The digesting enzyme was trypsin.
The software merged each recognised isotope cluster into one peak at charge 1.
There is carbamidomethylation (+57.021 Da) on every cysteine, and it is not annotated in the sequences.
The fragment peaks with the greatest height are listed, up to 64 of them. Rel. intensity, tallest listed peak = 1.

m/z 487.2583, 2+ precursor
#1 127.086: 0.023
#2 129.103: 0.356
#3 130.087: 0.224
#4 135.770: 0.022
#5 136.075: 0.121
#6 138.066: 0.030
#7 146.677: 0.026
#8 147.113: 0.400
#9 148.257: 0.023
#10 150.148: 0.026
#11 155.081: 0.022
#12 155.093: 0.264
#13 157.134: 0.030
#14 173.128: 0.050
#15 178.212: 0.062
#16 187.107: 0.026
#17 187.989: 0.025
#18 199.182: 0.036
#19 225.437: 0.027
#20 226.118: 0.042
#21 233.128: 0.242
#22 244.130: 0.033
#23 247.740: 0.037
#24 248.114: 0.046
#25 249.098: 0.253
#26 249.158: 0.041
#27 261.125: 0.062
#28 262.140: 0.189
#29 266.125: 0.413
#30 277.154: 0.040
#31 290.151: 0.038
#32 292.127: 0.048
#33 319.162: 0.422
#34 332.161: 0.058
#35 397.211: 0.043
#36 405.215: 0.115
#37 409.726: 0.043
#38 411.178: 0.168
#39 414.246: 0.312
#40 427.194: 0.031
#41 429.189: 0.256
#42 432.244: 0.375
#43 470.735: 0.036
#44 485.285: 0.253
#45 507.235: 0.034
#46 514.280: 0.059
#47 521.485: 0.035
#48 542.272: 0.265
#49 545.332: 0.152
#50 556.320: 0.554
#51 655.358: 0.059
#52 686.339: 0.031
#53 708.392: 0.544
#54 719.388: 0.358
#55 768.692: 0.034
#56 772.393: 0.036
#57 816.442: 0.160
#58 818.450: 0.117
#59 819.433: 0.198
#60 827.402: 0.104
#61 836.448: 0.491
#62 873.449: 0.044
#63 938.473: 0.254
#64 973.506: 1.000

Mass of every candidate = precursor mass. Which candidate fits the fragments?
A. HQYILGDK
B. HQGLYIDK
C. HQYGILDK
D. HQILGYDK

Select A (HQYILGDK).

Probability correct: 99%
Fragment assignments: 973.51 = p, 708.39 = y6, 836.45 = y7, 319.16 = y3, 266.13 = b2, 147.11 = y1, 432.24 = y4, 129.10 = y1-18, 542.27 = b4, 429.19 = b3, 249.10 = b2-17, 130.09 = y1-17, 819.43 = y7-17, 262.14 = y2, 411.18 = b3-18, 545.33 = y5, 136.08 = imm Y, 818.45 = y7-18, 405.22 = internal QYI, 827.40 = b7, 514.28 = a4, 655.36 = b5, 292.13 = internal QY, 248.11 = b2-18, 409.73 = y7-18^2, 249.16 = internal YI-28, 277.15 = internal YI, 244.13 = y2-18